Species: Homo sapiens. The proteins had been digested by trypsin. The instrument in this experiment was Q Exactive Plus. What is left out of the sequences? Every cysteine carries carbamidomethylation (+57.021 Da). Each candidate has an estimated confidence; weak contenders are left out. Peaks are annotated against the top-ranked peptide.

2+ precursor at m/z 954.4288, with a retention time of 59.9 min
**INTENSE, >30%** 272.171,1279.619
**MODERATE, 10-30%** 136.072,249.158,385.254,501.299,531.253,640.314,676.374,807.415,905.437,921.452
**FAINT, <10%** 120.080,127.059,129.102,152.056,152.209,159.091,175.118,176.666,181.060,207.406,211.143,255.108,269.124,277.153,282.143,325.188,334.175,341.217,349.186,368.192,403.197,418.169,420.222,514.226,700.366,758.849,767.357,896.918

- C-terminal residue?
  R, arginine.

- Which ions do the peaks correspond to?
  175.118 is y1; 272.171 is y2; 385.254 is y3; 676.374 is y5; 807.415 is y6; 921.452 is y7; 1279.619 is y10; 640.314 is y10²⁺; 277.153 is b2; 334.175 is b3; 767.357 is y13-H3PO4²⁺; 403.197 is b4-H3PO4; 531.253 is b5-H3PO4; 249.158 is a2; 905.437 is prec-H3PO4²⁺; 211.143 is int(IP); 120.080 is imm(F)

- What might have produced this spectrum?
  IYGS[Phospho]QPNFNMQYIPR
Estimated confidence: 99%